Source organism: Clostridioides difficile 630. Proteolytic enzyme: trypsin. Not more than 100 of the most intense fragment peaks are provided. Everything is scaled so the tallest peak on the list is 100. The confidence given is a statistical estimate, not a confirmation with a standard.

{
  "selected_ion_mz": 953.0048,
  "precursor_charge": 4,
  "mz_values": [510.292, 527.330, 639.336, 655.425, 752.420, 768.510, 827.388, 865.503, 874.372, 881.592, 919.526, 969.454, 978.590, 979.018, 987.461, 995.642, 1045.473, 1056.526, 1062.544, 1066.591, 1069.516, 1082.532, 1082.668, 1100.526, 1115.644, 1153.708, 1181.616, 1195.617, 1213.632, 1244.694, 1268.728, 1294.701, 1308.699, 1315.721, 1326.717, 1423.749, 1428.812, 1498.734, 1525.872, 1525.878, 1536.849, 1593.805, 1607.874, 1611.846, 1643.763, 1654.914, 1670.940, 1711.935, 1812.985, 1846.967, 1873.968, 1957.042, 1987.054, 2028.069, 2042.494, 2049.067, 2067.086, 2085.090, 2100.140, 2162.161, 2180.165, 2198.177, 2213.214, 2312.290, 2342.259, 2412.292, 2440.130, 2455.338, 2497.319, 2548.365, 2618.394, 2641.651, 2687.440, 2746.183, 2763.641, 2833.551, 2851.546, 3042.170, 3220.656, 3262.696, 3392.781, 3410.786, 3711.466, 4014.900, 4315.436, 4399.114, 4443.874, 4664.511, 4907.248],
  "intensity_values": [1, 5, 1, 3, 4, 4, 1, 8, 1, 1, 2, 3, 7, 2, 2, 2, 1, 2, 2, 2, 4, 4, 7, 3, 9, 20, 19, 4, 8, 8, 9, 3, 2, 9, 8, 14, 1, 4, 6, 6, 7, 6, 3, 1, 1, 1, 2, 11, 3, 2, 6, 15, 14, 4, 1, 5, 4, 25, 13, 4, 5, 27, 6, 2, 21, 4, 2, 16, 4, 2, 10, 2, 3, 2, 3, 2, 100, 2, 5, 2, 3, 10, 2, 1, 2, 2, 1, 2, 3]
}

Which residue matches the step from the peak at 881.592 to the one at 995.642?
The residue mass of asparagine (N) is 114.043, which matches the gap of 114.050.

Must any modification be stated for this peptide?
No modifications to list.

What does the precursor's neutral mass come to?
3807.990 Da [(m/z − 1.00728) × 4].

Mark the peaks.
y5 at 527.33 | y6 at 655.43 | y7 at 768.51 | y8 at 881.59 | y20²⁺ at 979.02 | y9 at 995.64 | y10 at 1082.67 | y11 at 1153.71 | y12 at 1268.73 | b13 at 1498.73 | y15 at 1525.87 | b14-H2O at 1593.81 | y16 at 1654.91 | y17 at 1711.94 | y18 at 1812.99 | y20 at 1957.04 | y21 at 2028.07 | y22-H2O at 2067.09 | y22 at 2085.09 | y23-H2O at 2180.17 | y23 at 2198.18 | y25 at 2412.29 | y33-H2O at 3392.78 | y33 at 3410.79

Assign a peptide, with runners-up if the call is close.
* NGNIILFIDEMHTIIGAGSTGEGSIDASNILKPALAR [99%]

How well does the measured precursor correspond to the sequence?
By calculation the m/z is 953.0030, which means an error of +1.9 ppm.

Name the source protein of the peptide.
Class III stress response-related ATPase, AAA+ superfamily (clpC, Q18CA9), residues 276 to 312.